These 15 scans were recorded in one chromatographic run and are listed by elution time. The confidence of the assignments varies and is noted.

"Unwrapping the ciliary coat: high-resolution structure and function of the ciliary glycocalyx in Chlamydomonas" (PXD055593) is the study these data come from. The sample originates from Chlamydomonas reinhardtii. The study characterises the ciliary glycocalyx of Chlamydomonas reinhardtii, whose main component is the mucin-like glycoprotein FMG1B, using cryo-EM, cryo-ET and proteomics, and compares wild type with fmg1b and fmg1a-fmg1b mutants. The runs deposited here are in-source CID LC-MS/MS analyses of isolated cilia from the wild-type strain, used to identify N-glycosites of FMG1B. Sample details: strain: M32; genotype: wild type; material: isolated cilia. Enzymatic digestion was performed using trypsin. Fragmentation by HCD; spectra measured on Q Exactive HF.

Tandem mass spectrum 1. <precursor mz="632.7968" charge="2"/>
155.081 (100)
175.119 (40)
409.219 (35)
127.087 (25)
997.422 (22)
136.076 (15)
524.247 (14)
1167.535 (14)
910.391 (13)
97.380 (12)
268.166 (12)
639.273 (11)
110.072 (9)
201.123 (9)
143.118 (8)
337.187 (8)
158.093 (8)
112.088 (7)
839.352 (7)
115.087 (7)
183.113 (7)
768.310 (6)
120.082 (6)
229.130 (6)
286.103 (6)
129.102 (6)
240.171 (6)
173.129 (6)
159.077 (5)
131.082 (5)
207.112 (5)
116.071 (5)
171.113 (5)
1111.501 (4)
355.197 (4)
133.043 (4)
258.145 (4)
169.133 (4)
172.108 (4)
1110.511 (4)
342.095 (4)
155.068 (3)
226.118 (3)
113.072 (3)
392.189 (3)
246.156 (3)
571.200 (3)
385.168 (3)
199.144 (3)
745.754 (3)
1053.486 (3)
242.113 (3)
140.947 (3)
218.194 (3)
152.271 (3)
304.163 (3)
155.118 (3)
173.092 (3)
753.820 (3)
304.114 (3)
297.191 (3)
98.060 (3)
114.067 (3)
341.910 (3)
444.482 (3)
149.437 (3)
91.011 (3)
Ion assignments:
ion	m/z
y1+ +R	175.119
y2+ +A	246.156
y3+ +Y	409.219
y4+ +D	524.247
y5+ +D	639.273
y6+ +E	768.310
y7+ +A	839.352
y8+ +A	910.391
y9+ +S	997.422
y10+ +L	1110.511
y11+ +G	1167.535
b2+ +PG	155.081
b3+ +L	268.166
b4+ +S	355.197
y1-NH3+	158.093
y2-NH3+	229.130
y3-NH3+	392.189
b4-H2O+	337.187
a2+	127.087
a3+	240.171
internal SA-CO	131.082
internal GL-CO	143.118
internal SA	159.077
internal GL	171.113
internal LS-CO	173.129
internal LS-H2O	183.113
internal LS	201.123
internal GLS	258.145
imm R-NH3	112.088
imm Y	136.076
Putative peptide: PGLSAAEDDYAR
Estimated confidence: firm, 99%
Modified residues: none
Formula: C53H81N15O21
Calculated monoisotopic mass: 1263.5731 Da
Error: +4.7 ppm
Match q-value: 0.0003
Residues the ladder does not order: none

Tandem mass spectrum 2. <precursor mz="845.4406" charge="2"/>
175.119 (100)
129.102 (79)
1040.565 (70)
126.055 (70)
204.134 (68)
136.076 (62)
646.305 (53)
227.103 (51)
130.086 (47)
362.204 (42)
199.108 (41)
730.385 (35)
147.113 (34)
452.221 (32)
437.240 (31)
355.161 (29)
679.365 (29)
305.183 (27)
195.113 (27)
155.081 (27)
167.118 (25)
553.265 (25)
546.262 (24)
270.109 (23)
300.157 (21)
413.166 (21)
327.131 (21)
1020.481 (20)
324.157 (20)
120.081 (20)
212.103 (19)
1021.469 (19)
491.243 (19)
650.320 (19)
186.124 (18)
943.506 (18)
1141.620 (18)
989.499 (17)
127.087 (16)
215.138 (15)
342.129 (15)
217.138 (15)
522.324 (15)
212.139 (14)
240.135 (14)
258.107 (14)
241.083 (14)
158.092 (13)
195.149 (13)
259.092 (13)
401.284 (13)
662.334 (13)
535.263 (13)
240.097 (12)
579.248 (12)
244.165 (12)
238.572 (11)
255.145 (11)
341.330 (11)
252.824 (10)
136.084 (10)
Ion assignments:
ion	m/z
y1+ +K	147.113
y2+ +G	204.134
y3+ +T	305.183
y4+ +G	362.204
y5+ +E	491.243
y9+	943.506
y10+ +P	1040.565
y11+ +T	1141.620
b2+ +PP	195.113
b6+	650.320
y1-H2O+	129.102
y1-NH3+	130.086
y2-H2O+	186.124
a2+	167.118
internal LEG	300.157
internal PPE	324.157
internal PEQ	355.161
internal PPLE	437.240
internal PPEQT	553.265
internal PPLELE	679.365
Putative peptide: PPPEQTPPLELEGTGK
Estimated confidence: firm, 99%
Modified residues: none
Formula: C75H120N18O26
Calculated monoisotopic mass: 1688.8621 Da
Error: +2.7 ppm
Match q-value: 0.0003
Residues the ladder does not order: P3-Q5, P8-L11

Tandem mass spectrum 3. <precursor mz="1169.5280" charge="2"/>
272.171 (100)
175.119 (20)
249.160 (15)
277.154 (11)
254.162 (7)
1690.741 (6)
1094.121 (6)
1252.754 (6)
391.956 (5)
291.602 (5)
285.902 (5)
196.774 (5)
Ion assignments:
ion	m/z
y1+ +R	175.119
y2+ +P	272.171
b2+ +YL	277.154
y2-H2O+	254.162
a2+	249.160
Putative peptide: YLVSC[+57.0215]TLDAADC[+57.0215]PAGMQPDPR selected as M+1
Estimated confidence: tentative, 60%

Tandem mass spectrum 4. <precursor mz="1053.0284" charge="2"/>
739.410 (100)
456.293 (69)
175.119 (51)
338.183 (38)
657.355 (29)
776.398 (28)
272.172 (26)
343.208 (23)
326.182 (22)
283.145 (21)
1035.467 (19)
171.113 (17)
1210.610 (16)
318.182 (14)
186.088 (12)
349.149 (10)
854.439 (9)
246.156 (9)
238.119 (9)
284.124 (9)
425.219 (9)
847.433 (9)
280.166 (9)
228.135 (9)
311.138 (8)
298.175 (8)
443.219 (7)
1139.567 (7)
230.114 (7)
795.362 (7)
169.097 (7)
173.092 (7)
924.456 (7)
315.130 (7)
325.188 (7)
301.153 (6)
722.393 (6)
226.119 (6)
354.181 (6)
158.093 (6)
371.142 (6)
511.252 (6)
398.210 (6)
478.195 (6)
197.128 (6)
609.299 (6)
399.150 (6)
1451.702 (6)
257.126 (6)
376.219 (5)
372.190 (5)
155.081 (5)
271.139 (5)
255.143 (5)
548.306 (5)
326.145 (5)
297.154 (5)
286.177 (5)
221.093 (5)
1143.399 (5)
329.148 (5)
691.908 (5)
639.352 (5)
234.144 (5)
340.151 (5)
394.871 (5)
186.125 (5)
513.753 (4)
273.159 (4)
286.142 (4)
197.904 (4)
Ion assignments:
ion	m/z
y1+ +R	175.119
y2+ +A	246.156
y3+ +P	343.208
y4+ +L	456.293
y7+ +PAD	739.410
y8+ +D	854.439
y11+ +AVD	1139.567
y12+ +A	1210.610
b2+ +AV	171.113
b3+ +F	318.182
b7+	795.362
y1-NH3+	158.093
y3-NH3+	326.182
internal PA	169.097
internal GQ	186.088
internal YG	221.093
internal FY-CO	283.145
internal DPA	284.124
internal AVD	286.142
internal FY	311.138
internal GQE	315.130
internal YGQ	349.149
internal DDPA	399.150
internal YGQE	478.195
Putative peptide: AVFYGQEVAAVDDPADLPAR selected as M+1
Estimated confidence: firm, 99%
Modified residues: none
Formula: C94H142N24O31
Calculated monoisotopic mass: 2103.0273 Da
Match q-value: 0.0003
Residues the ladder does not order: A1-V2, Y4-E7, A10-D12, P14-D16

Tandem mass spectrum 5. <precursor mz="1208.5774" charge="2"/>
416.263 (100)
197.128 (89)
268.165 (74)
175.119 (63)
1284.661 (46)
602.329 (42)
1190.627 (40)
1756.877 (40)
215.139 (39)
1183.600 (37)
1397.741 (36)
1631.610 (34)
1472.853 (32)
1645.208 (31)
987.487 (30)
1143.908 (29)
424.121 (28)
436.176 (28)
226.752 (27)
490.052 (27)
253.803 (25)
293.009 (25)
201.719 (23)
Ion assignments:
ion	m/z
y1+ +R	175.119
y3+ +QI	416.263
y5+ +AD	602.329
y8+ +QQE	987.487
b2+ +LT	215.139
y11-CH4SO+	1284.661
y12-CH4SO+	1397.741
b2-H2O+	197.128
b3-H2O+	268.165
Putative peptide: LTAYFDDQLTLM[+15.9949]QQEADQIR selected as M+1
Estimated confidence: tentative, 60%
Could also be: LTAYFDDQ[+0.9840]LTLM[+15.9949]QQEADQIR [speculative, 30%]
Deamidation and a 13C precursor both add about 1 Da.

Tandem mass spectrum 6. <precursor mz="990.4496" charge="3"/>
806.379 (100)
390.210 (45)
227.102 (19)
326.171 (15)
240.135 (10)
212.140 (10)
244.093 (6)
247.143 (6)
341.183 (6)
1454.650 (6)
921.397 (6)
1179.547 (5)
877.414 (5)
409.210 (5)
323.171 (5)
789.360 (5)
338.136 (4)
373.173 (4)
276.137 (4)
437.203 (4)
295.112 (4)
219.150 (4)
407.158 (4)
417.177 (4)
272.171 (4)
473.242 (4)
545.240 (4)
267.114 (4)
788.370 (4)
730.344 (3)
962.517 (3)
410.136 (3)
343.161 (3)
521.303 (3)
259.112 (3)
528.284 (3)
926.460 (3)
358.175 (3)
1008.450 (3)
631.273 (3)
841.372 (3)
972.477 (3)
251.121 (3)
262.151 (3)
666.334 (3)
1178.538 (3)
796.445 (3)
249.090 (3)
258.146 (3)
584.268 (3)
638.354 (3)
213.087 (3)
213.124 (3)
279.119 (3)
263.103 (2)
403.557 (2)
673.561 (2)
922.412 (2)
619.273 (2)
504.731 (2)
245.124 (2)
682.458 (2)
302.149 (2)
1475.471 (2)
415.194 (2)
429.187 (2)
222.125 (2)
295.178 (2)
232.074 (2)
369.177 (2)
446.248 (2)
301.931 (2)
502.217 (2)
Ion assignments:
ion	m/z
y2+ +SR	262.151
y4+ +GA	390.210
y8+	806.379
y9+ +D	921.397
y11+ +KE	1178.538
y13+ +FE	1454.650
b2+ +KM[+15.9949]	276.137
b5+ +EPE	631.273
b6+ +V	730.344
b7+ +F	877.414
b8+ +M	1008.450
b8++	504.731
y2-NH3+	245.124
y8-H2O+	788.370
y8-NH3+	789.360
b2-CH4SO+	212.140
b2-NH3+	259.112
b3-CH4SO+	341.183
internal DP	213.087
internal VF-CO	219.150
internal EP	227.102
internal EK-H2O	240.135
internal DQ	244.093
internal VF	247.143
internal EK	258.146
internal FD	263.103
internal MY-CO	267.114
internal MY	295.112
internal PGF	302.149
internal PEV	326.171
internal DQV	343.161
internal KED	373.173
internal YDQ	407.158
internal MYD	410.136
internal DPGF	417.177
internal PEVF	473.242
y11+ isotope	1179.547
Putative peptide: KM[+15.9949]EPEVFMYDQVFEKEDPGFDGASR selected as M+2
Estimated confidence: good, 85%
Modified residues: oxidation on M2
Formula: C131H191N31O44S2
Calculated monoisotopic mass: 2966.3103 Da
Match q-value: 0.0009
Residues the ladder does not order: K1-M2, E3-E5, Y9-V12, F13-E14, K15-E16, P18-D21, G22-A23, S24-R25

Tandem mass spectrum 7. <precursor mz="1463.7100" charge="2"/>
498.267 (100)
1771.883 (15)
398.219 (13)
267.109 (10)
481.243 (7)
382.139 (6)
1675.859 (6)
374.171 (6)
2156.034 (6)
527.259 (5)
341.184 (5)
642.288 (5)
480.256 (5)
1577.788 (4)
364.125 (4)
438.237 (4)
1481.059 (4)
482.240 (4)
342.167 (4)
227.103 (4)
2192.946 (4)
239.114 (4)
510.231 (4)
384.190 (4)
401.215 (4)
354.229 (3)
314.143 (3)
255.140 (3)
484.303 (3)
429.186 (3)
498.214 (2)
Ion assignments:
ion	m/z
y3+ +PER	401.215
y4+ +P	498.267
b3+ +FLH	398.219
b4+ +E	527.259
b5+ +D	642.288
y3-NH3+	384.190
y4-H2O+	480.256
y4-NH3+	481.243
internal PE	227.103
internal HE-CO	239.114
internal HE	267.109
internal DKP	341.184
internal HED-H2O	364.125
internal PEF	374.171
internal HED	382.139
internal HEDK	510.231
Putative peptide: FLHEDKPEFINYIAFSC[+57.0215]TVDPPER selected as M+2
Estimated confidence: tentative, 50%
Could also be: FLHEDKPEFIN[+0.9840]YIAFSC[+57.0215]TVDPPER selected as M+1 [speculative, 5%]
Deamidation and a 13C precursor both add about 1 Da.

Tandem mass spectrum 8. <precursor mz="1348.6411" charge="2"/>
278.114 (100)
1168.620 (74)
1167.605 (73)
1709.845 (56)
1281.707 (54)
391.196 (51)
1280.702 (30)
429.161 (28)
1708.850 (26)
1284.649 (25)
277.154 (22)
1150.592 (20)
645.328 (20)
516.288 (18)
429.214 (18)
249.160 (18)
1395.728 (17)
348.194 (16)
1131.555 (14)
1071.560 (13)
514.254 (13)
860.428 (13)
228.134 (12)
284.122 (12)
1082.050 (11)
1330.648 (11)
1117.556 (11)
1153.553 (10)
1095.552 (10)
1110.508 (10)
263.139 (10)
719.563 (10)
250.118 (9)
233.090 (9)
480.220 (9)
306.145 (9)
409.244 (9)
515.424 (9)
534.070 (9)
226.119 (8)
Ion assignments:
ion	m/z
y4+	516.288
y5+ +E	645.328
y7+ +TN	860.428
y10+ +PPL	1167.605
y11+ +I	1280.702
y12+ +D	1395.728
y15+ +PTD	1708.850
b2+ +YN	278.114
b3+ +L	391.196
y10-NH3+	1150.592
a2+	250.118
internal NL	228.134
internal LY-CO	249.160
internal YV	263.139
internal LY	277.154
internal PPLT	409.244
internal PTDD	429.161
y11+ isotope	1281.707
y15+ isotope	1709.845
Putative peptide: YNLYVDSMPTDDIPPLTNEQVNR selected as M+2
Estimated confidence: good, 90%
Modified residues: none
Formula: C117H180N30O41S
Calculated monoisotopic mass: 2693.2643 Da
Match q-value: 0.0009
Residues the ladder does not order: Y1-N2, Y4-M8, P9-D11, P14-L16, T17-N18, Q20-R23

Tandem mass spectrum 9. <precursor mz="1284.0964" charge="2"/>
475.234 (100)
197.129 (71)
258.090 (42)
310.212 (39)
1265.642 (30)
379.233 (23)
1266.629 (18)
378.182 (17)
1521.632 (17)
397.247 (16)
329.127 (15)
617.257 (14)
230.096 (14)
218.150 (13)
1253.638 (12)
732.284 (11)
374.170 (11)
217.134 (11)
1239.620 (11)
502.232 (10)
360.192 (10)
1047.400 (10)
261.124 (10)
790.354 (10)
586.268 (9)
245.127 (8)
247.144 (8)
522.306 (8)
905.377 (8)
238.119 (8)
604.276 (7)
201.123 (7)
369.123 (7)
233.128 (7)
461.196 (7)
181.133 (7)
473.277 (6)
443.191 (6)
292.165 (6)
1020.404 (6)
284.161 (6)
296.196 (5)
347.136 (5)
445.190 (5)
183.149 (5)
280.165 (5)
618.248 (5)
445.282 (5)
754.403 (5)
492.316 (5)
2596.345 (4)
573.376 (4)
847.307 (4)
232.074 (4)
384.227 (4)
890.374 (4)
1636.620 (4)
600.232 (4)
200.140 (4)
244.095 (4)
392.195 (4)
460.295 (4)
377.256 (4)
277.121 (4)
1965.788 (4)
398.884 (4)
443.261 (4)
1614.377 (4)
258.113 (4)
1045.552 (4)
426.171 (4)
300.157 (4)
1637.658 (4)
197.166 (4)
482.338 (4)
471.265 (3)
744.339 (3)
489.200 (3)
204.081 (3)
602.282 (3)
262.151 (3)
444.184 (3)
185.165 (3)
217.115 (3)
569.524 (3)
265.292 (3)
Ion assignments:
ion	m/z
y2+ +AK	218.150
y3+ +C[+57.0215]	378.182
y4+ +P	475.234
y5+ +E	604.276
y6+ +W	790.354
y7+ +D	905.377
y8+ +D	1020.404
y12+	1521.632
b2+ +KY	292.165
b9+	1045.552
y2-H2O+	200.140
y2-NH3+	201.123
y5-H2O+	586.268
b4-NH3+	471.265
internal PVI	310.212
internal PC[+57.0215]A	329.127
internal YPV	360.192
internal PFE	374.170
internal PVIS	397.247
internal SIED	445.190
internal YPVI	473.277
internal EDPF	489.200
internal PFEQ	502.232
internal PFEQD	617.257
internal PFEQDD	732.284
Putative peptide: KYPVISIEDPFEQDDWEPC[+57.0215]AK selected as M+1
Estimated confidence: firm, 99%
Modified residues: carbamidomethylation on C19
Formula: C116H168N26O38S
Calculated monoisotopic mass: 2565.1734 Da
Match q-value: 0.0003
Residues the ladder does not order: K1-Y2, P3-D9, P10-Q13, A20-K21

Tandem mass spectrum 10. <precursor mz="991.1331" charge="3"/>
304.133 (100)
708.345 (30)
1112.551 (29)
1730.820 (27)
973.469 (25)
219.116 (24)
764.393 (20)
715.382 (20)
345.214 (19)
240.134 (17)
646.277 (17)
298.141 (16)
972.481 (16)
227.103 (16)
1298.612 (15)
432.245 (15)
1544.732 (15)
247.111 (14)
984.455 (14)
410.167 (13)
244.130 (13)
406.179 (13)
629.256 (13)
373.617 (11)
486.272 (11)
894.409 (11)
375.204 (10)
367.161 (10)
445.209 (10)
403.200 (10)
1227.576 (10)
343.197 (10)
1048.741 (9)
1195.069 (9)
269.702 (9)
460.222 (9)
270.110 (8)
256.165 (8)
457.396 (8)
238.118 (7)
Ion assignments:
ion	m/z
y6+	708.345
y8+ +FE	984.455
y9+ +K	1112.551
y10+ +D	1227.576
y11+ +A	1298.612
y13+ +FV	1544.732
y15+ +GE	1730.820
b3+ +GVM[+15.9949]	304.133
b4+ +V	403.200
b3-CH4SO+	240.134
b5-CH4SO+	486.272
a4+	375.204
internal PDG	270.110
Putative peptide: GVM[+15.9949]VFPDGGTYVGEFVADKFEGQGQYR selected as M+2
Estimated confidence: good, 90%
Modified residues: oxidation on M3
Formula: C134H193N33O42S
Calculated monoisotopic mass: 2968.3702 Da
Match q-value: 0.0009
Residues the ladder does not order: G1-M3, F5-V12, G13-E14, F15-V16, F20-E21, G22-R27

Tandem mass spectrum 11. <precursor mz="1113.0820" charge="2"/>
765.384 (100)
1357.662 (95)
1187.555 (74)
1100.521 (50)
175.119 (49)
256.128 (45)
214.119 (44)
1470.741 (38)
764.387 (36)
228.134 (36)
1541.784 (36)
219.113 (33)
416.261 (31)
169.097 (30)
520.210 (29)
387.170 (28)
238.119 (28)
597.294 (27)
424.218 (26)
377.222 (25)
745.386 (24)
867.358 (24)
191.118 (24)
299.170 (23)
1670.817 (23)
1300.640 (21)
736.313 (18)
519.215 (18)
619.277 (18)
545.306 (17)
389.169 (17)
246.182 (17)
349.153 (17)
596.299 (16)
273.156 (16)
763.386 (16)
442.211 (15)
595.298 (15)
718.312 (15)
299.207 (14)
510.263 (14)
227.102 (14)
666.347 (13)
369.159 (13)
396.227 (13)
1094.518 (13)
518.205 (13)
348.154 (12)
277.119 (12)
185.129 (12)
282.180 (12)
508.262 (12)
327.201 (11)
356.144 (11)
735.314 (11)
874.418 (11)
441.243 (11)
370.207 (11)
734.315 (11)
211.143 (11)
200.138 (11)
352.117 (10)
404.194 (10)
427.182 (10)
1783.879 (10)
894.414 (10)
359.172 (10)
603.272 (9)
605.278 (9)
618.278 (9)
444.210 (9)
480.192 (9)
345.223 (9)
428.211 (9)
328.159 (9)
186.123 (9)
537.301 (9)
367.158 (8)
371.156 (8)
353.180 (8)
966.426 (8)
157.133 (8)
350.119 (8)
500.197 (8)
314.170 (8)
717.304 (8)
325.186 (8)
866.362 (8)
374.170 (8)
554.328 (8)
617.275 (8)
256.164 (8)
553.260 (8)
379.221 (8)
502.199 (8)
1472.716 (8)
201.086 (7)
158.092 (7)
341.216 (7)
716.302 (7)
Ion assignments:
ion	m/z
y1+ +R	175.119
y3+ +AV	345.223
y4+ +A	416.261
y5+ +E	545.306
y7+ +AE	745.386
y8+ +E	874.418
y10+ +PE	1100.521
y11+ +S	1187.555
y12+ +I	1300.640
y13+ +G	1357.662
y14+ +L	1470.741
y15+ +A	1541.784
y16+ +E	1670.817
y17+ +L	1783.879
b3+ +AAA	214.119
b4+ +L	327.201
b5+ +N	441.243
b6+ +L	554.328
y1-NH3+	158.092
b5-NH3+	424.218
b6-NH3+	537.301
b7-NH3+	666.347
a3+	186.123
a4+	299.207
internal AAL	256.164
internal ALN	299.170
internal LEA	314.170
internal LNL	341.216
internal PEE	356.144
internal AALN	370.207
internal PEEA	427.182
internal NLEA	428.211
Putative peptide: AAALNLEALGISPEEAEEAAVR selected as M+1
Estimated confidence: firm, 99%
Modified residues: none
Formula: C95H158N26O35
Calculated monoisotopic mass: 2223.1383 Da
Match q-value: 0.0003
Residues the ladder does not order: P13-E14, A16-E17, A20-V21

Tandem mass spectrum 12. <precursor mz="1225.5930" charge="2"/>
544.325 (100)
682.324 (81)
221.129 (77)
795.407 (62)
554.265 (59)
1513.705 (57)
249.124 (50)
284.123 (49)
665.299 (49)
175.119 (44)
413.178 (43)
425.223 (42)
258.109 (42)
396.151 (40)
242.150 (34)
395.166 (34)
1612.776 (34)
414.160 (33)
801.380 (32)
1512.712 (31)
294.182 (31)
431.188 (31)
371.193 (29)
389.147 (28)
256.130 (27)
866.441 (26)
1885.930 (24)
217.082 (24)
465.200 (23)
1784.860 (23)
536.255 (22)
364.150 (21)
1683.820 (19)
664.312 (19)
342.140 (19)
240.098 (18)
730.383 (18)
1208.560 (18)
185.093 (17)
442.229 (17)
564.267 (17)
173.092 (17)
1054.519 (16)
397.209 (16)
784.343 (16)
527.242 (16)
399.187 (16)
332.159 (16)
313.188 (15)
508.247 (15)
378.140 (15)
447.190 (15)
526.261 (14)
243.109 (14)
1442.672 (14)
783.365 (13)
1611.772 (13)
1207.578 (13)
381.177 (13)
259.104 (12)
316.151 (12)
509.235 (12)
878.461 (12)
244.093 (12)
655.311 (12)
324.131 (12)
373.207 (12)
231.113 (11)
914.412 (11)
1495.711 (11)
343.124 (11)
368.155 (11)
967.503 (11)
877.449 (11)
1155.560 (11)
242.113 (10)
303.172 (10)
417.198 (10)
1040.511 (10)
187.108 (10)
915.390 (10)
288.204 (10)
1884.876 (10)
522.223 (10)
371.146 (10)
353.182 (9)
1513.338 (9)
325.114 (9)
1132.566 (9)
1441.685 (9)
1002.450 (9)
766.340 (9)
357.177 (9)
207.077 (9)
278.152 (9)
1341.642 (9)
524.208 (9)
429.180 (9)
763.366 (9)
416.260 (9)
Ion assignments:
ion	m/z
y1+ +R	175.119
y2+ +L	288.204
y3+ +Q	416.260
y4+ +Q	544.325
y6+ +AD	730.383
y7+ +F	877.449
y8+ +Y	1040.511
y9+ +N[+0.9840]	1155.560
y12+ +TDA	1442.672
y13+ +A	1513.705
y14+ +V	1612.776
y15+ +A	1683.820
y16+ +T	1784.860
y17+ +T	1885.930
b2+ +TF	249.124
b4+ +TD	465.200
b5+ +V	564.267
y10-H2O+	1208.560
y13-H2O+	1495.711
b2-H2O+	231.113
b3-H2O+	332.159
b4-H2O+	447.190
a2+	221.129
internal AVA	242.150
internal TDV	316.151
internal FTD	364.150
internal VTTA	373.207
internal TDVT	417.198
Putative peptide: TFTDVTTAVATDAN[+0.9840]YFADQQLR selected as M+1
Estimated confidence: good, 85%
Modified residues: deamidation on N14
Formula: C107H161N27O39
Calculated monoisotopic mass: 2448.1445 Da
Residues the ladder does not order: T1-F2, T3-D4, T11-A13, A17-D18

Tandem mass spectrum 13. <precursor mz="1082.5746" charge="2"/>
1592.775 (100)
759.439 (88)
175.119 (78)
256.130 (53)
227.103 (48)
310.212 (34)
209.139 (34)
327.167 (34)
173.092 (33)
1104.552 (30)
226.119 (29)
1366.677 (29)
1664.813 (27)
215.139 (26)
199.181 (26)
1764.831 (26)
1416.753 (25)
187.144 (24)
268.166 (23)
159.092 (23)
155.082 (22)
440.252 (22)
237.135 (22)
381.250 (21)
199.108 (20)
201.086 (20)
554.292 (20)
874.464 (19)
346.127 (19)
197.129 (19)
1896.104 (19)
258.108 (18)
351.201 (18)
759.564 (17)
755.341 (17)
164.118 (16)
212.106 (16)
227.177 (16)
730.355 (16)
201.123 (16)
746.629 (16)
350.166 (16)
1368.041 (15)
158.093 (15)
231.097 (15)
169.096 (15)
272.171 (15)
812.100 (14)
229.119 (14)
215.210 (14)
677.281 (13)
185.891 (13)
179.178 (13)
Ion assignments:
ion	m/z
y1+ +R	175.119
y7+	759.439
y8+ +D	874.464
y10+ +TE	1104.552
y12+ +YV	1366.677
y14+ +PE	1592.775
y16+ +TA	1764.831
b2+ +LL	227.177
y1-NH3+	158.093
b3-H2O+	310.212
b4-H2O+	381.250
a2+	199.181
internal TED	346.127
Putative peptide: LLTATAPEYVTEDLAGLTER selected as M+1
Estimated confidence: good, 90%
Modified residues: none
Formula: C95H155N23O34
Calculated monoisotopic mass: 2162.1107 Da
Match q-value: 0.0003
Residues the ladder does not order: T3-A4, T5-A6, P7-E8, Y9-V10, T11-E12, L14-E19

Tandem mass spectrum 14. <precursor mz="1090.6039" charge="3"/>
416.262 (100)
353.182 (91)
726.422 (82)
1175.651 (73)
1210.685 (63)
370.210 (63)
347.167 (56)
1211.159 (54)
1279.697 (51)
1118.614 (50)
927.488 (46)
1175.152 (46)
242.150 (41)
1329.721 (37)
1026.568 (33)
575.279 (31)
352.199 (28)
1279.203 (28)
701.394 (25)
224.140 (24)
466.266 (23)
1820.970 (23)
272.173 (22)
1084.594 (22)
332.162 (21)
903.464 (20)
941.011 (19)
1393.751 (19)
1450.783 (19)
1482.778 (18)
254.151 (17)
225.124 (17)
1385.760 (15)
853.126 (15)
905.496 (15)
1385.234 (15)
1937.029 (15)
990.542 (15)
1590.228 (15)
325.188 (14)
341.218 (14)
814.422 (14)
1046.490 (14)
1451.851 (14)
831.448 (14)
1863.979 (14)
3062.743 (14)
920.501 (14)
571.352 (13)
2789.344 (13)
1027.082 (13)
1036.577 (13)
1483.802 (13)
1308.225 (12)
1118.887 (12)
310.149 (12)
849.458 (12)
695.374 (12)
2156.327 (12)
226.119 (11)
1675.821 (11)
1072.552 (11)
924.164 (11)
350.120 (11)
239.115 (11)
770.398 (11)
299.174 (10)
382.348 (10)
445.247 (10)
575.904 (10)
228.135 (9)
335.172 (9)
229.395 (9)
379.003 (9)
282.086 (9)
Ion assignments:
ion	m/z
y3+ +QLR	416.262
y6+ +LGD	701.394
y8+ +PE	927.488
y13++	726.422
y17++	905.496
y18++ +A	941.011
y19++ +V	990.542
y22++ +GQA	1118.614
y23++ +L	1175.152
y25++ +HA	1279.203
y26++ +T	1329.721
y27++ +Q	1393.751
b2+ +QL	242.150
b3+ +Q	370.210
b7+	849.458
b8+ +A	920.501
y18-NH3+	1863.979
y27-NH3++	1385.234
b2-H2O+	224.140
b2-NH3+	225.124
b3-H2O+	352.199
b3-NH3+	353.182
b4-NH3+	466.266
b6-NH3+	695.374
b7-H2O+	831.448
b8-NH3+	903.464
b29-NH3++	1482.778
precursor-NH3+++	1084.594
internal VAG	228.135
internal TH	239.115
internal LGQ	299.174
internal THA	310.149
y23++ isotope	1175.651
y25++ isotope	1279.697
Putative peptide: QLQLQTHALGQAVAGVSDALALRPELGDQLR selected as M+1
Estimated confidence: firm, 99%
Modified residues: none
Formula: C141H238N44O45
Calculated monoisotopic mass: 3267.7688 Da
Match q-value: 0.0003
Residues the ladder does not order: Q1-L2, G10-A12, G15-D18, A19-R23, P24-E25, L26-D28, Q29-R31

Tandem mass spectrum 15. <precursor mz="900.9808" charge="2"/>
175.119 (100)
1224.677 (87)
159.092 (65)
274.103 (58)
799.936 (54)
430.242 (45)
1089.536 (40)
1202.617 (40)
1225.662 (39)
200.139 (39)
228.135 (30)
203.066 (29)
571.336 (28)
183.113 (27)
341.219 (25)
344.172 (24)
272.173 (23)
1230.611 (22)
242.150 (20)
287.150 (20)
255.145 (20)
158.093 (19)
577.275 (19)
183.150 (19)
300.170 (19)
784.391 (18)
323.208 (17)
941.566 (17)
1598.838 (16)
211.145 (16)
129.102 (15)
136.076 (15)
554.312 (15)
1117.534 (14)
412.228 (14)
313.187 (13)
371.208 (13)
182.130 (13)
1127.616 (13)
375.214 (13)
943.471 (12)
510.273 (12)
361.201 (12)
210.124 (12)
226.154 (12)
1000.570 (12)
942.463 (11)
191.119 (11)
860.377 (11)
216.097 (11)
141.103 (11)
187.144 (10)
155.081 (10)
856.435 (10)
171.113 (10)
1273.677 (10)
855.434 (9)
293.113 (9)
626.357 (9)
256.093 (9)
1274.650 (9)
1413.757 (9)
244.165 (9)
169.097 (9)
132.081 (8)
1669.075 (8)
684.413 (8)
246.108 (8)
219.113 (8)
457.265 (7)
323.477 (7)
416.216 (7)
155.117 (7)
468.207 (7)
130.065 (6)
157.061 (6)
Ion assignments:
ion	m/z
y1+ +R	175.119
y2+ +P	272.173
y4+ +GT	430.242
y8+	784.391
y9+ +A	855.434
y10+ +S	942.463
y11+ +F	1089.536
y12+ +L	1202.617
b2+ +QV	228.135
b3+ +L	341.219
y1-NH3+	158.093
y2-NH3+	255.145
y4-H2O+	412.228
b2-H2O+	210.124
b3-H2O+	323.208
b4-NH3+	510.273
a2+	200.139
internal DGT-H2O	256.093
internal DGT	274.103
internal LWA	371.208
imm W	159.092
y9+ isotope	856.435
y10+ isotope	943.471
Putative peptide: QVLWALFSAPAADGTPR selected as M+1
Estimated confidence: firm, 99%
Modified residues: none
Formula: C83H126N22O23
Calculated monoisotopic mass: 1798.9366 Da
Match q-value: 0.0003
Residues the ladder does not order: Q1-V2, W4-A5, P10-D13, G14-T15